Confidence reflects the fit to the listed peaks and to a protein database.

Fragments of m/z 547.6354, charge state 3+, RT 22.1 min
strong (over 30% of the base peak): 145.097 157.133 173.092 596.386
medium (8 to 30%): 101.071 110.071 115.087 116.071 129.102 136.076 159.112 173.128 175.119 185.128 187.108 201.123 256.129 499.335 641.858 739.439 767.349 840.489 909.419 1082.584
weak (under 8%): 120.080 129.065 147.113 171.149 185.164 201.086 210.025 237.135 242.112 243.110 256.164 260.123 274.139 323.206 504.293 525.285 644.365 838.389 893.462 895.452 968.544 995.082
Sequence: TASVSINQTE[+14.0157]PPKVR
Probability correct: 90%
PTMs: methylation on E10 | Molecular formula: C70H121N21O24 | Calculated monoisotopic mass: 1639.8893 Da | Error: -3.0 ppm | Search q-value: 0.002 | Protein match: Ephrin type-A receptor 2 (EPHA2, P29317) | Measured neutral mass: 1639.884 Da
Assignments: imm Q = 101.071; a2 = 145.097; SV-CO internal = 159.112; b2 = 173.092; SI-CO internal = 173.128; y1 = 175.119; SV internal = 187.108; SI internal = 201.123; b3-H2O = 242.112; NQ internal = 243.110; SVS-H2O internal = 256.129; b3 = 260.123; SVS internal = 274.139; PPK internal = 323.206; y4 = 499.335; y5 = 596.386; y11++ = 641.858; y6 = 739.439; y7 = 840.489; y8 = 968.544; y9 = 1082.584

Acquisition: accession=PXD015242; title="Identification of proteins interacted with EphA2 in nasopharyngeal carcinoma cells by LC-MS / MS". Organism: Homo sapiens. The sample: strain: 5-8F nasopharyngeal carcinoma cell line; material: cell lysate; health: nasopharyngeal carcinoma; extract: anti-EphA2 co-immunoprecipitate, SDS-PAGE in-gel tryptic digest. The proteins had been digested by trypsin. Setup: Q Exactive, HCD.